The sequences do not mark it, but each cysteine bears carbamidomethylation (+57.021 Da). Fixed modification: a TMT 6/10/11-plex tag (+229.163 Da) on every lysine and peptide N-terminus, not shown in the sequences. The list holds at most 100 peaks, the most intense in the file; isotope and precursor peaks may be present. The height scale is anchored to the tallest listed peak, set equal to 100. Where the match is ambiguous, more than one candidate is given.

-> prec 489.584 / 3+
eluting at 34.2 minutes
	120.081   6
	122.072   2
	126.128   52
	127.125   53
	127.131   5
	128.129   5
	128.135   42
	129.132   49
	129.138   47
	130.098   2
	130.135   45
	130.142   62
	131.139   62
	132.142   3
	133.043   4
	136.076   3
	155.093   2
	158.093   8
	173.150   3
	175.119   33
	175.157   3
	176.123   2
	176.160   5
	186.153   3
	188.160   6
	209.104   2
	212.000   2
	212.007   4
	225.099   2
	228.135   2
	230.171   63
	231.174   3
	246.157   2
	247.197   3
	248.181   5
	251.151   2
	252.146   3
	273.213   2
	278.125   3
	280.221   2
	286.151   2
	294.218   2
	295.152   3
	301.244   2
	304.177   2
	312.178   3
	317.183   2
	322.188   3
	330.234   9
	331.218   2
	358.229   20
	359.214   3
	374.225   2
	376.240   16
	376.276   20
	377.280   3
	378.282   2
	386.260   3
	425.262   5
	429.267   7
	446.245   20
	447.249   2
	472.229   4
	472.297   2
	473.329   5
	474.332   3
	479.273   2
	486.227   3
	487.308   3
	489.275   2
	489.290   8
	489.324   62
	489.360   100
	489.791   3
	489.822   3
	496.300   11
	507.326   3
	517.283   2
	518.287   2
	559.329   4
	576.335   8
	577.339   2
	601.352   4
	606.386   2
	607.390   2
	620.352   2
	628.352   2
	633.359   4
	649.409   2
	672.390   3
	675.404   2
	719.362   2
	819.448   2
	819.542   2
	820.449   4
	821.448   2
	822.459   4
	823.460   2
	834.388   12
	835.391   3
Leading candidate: TDLCDHALHR (confidence 0.99)
Mods: only the fixed ones | Calculated mass: 1465.7299 Da | Intensity explained: 60% | Bond coverage: 9 of 9 | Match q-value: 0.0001 | Protein's organism: Mus musculus | Order not shown by the fragments: none
Annotation:
ion	m/z
reporter ion	126.128
reporter ion	127.125
reporter ion	127.131
reporter ion	128.129
reporter ion	128.135
reporter ion	129.132
reporter ion	129.138
reporter ion	130.135
reporter ion	130.142
reporter ion	131.139
reporter ion iso1	132.142
immonium C(cam)	133.043
y1-NH3	158.093
y1	175.119
y1 iso1	176.123
tag ion	230.171
tag ion iso1	231.174
y2-NH3	295.152
y2	312.178
y5++	317.183
int(HAL)	322.188
b1	331.218
y3	425.262
b2	446.245
b2 iso1	447.249
y4-NH3	479.273
b6++	486.227
y4	496.300
b3	559.329
y5	633.359
b4	719.362
b5	834.388
b5 iso1	835.391

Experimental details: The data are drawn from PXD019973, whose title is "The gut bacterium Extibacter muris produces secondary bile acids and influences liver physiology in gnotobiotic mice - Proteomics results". The sample material stems from Mus musculus. The sample: material: liver. The protease used was trypsin. Data acquired on Q Exactive HF.